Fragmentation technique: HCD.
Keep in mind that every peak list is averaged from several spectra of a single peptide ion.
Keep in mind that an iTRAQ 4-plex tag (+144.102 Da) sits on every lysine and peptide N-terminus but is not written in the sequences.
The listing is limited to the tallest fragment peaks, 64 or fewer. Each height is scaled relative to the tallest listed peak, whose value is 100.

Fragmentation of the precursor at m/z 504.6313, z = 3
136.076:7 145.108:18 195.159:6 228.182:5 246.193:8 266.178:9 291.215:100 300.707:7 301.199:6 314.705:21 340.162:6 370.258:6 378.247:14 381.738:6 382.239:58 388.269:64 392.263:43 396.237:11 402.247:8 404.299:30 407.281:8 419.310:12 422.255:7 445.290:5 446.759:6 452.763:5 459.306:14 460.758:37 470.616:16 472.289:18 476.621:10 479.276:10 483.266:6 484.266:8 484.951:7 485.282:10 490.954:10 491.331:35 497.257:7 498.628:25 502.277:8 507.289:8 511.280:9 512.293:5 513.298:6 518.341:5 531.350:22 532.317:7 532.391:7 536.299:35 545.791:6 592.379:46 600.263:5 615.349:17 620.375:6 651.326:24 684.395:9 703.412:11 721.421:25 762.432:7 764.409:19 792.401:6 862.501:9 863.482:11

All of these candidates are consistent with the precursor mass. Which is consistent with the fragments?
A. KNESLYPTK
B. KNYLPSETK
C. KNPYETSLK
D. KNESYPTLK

C, namely KNPYETSLK.

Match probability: 99%
Interpreted peaks: imm. Y 136.076; whole tag 145.108; b2²⁺ 266.178; y1 291.215; b3²⁺ 314.705; b4²⁺ 396.237; y2 404.299; b5²⁺ 460.758; y3 491.331; precursor-H2O³⁺ 498.628; b6-H2O²⁺ 502.277; b6²⁺ 511.280; b2 531.350; b7-H2O²⁺ 545.791; y4 592.379; y5-H2O 703.412; y5 721.421